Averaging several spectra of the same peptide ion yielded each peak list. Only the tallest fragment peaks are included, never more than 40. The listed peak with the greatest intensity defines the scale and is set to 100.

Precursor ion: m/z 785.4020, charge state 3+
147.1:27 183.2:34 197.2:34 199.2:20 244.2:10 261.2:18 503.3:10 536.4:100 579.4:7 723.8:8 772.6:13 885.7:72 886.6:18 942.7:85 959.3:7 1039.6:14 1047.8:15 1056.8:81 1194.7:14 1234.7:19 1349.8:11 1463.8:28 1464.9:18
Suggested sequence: ELLDNGEYLIRPYLEPYEK
Assignment confidence: high, 90%
Mods: none
Matched intensity: 59%
Matched peaks: 147.1 = y1, 536.4 = y4, 885.7 = y14 2+, 942.7 = y15 2+, 1047.8 = y17-H2O 2+ or b9, 1056.8 = y17 2+, 1194.7 = y9

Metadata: Source organism: Zea mays. Fragment ions were generated by HCD. Fragment masses are of low resolution, good to about 0.5 m/z.